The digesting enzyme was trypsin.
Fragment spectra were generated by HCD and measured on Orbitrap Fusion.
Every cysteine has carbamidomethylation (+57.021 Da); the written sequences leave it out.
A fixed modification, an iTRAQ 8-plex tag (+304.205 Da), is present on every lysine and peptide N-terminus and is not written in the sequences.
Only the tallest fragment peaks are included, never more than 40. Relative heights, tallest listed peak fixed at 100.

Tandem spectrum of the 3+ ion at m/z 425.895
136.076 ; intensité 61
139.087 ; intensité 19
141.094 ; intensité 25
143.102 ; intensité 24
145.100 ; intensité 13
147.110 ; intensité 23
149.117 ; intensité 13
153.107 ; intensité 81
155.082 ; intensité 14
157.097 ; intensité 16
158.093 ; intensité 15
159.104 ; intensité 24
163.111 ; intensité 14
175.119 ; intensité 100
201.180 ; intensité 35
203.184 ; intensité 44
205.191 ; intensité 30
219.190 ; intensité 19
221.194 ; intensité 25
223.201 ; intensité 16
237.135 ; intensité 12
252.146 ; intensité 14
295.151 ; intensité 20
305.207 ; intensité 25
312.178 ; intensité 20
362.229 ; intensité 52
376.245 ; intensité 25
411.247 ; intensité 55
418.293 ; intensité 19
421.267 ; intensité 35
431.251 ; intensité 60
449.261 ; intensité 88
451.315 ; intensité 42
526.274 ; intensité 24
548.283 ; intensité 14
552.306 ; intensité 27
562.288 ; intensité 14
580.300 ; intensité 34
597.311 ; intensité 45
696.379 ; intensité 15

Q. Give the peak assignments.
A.
- y1-NH3, 158.093
- y1, 175.119
- internal VH, 237.135
- y2-NH3, 295.151
- y2, 312.178
- y3, 411.247
- a2, 421.267
- y4, 526.274
- y5, 597.311
- y6, 696.379

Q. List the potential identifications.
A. GSMVADVHR, 0.99